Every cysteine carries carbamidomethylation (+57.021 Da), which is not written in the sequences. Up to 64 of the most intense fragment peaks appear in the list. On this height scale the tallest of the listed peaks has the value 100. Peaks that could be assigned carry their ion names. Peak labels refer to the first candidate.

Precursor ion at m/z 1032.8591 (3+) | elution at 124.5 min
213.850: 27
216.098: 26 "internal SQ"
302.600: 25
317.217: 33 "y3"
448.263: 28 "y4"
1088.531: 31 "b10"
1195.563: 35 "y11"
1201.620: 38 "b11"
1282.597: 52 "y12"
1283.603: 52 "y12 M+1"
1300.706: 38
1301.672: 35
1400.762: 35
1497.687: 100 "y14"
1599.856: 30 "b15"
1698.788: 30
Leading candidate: YRDPVIGADTLVVSISQSGETMDTLMAVK
Confidence: 90%
Mass error: +1.2 ppm; Cleavages seen: 7 of 28; Source protein: Glutamine--fructose-6-phosphate transaminase (Isomerizing) (glmS, A0ACD4B807); Protein positions: 336-364

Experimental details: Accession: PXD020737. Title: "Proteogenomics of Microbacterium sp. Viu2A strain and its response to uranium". Sample from Microbacterium sp. Experimental condition: strain: Viu2A. The enzyme used for digestion was trypsin. Acquisition was done on Q Exactive HF.